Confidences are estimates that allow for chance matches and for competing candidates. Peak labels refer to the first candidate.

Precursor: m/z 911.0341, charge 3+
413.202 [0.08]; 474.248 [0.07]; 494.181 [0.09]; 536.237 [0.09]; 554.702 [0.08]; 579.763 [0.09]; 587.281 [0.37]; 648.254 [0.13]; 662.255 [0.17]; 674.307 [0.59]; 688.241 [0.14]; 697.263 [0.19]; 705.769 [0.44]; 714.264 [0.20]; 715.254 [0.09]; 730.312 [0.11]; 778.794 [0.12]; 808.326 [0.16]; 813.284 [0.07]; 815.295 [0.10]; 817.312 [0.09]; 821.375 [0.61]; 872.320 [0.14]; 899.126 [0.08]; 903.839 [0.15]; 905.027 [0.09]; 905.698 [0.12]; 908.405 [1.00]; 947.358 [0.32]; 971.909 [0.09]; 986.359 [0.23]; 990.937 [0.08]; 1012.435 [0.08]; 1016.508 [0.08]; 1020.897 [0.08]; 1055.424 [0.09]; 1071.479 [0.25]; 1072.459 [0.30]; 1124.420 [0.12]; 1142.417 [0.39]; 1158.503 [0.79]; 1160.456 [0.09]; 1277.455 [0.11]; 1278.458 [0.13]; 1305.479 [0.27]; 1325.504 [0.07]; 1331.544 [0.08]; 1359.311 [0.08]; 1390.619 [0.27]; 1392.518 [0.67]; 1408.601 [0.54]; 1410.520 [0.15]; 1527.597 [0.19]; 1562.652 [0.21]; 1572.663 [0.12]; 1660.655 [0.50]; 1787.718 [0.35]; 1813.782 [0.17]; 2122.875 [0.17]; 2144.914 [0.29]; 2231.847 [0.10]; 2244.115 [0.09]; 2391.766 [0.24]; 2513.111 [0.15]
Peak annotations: y10²⁺ at 536.24 | y11²⁺ at 579.76 | y6 at 587.28 | b12²⁺ at 662.26 | y7 at 674.31 | b13-NH3²⁺ at 697.26 | b13²⁺ at 705.77 | b6 at 714.26 | b14-NH3²⁺ at 778.79 | b7 at 815.30 | y8 at 821.38 | b8 at 872.32 | b16-NH3²⁺ at 903.84 | precursor-H2O³⁺ at 905.03 | y9 at 908.41 | b17-NH3²⁺ at 947.36 | b9 at 986.36 | b18-NH3²⁺ at 1020.90 | y10 at 1071.48 | b11-H2O at 1142.42 | y11 at 1158.50 | b11 at 1160.46 | b12-H2O at 1305.48 | b13-H2O at 1392.52 | y13 at 1408.60 | b13 at 1410.52 | b15-H3PO4 at 1562.65 | b15 at 1660.66 | b20 at 2231.85
Putative peptide: RGS(ph)FDATGNSSYSYSYSFSSSSIGH
Match probability: 0.90
Precursor error: -2.4 ppm | Protein: Desmoplakin (DSP, P15924) | Taxon: Homo sapiens | Neutral mass: 2730.080 Da | Residues the ladder does not order: R1-A6, S21-H25

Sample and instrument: The biological source of the sample is Homo sapiens. Sample conditions: material: esophageal biopsy. The protein sample was treated with trypsin for digestion. Instrument for these spectra: timsTOF Pro 2.